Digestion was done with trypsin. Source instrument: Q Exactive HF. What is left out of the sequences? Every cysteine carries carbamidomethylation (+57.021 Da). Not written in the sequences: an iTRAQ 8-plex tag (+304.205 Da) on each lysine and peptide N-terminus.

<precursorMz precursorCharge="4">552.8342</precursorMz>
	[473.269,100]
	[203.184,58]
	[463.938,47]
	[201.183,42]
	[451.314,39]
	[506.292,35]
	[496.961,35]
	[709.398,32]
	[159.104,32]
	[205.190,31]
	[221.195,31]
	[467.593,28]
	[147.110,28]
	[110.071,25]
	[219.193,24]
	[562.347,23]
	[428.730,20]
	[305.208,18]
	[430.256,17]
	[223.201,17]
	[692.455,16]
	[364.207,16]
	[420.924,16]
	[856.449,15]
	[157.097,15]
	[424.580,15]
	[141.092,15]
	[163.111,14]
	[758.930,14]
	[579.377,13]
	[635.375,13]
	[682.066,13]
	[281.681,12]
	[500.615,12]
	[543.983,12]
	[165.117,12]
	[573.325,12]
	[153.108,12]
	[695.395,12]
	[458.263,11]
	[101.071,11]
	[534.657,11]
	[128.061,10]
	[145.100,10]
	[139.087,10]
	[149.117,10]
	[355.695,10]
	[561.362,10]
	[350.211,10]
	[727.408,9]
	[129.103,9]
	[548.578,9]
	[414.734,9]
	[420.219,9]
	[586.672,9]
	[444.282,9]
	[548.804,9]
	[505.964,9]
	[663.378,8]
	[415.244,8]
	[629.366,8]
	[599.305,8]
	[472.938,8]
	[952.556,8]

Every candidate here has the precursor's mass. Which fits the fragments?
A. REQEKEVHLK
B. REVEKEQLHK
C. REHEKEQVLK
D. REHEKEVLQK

The answer is D. Tally of matched b and y ions: 2 for A, 2 for B, 9 for C and 14 for D.

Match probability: 99%
Annotated peaks: y1 451.31, y2 579.38, y3 692.46, b3 727.41, b3++ 364.21, b4 856.45, b4++ 428.73, b5+++ 430.26, b6++ 709.40, b6+++ 473.27, b7++ 758.93, b7+++ 506.29, b8+++ 543.98, b9+++ 586.67, y2-H2O 561.36, y2-NH3 562.35, y2-NH3++ 281.68, b2-NH3 573.33, b3-NH3++ 355.70, b4-NH3++ 420.22, precursor-NH3++++ 548.58, Imm-Q 101.07, Imm-H 110.07, whole tag 305.21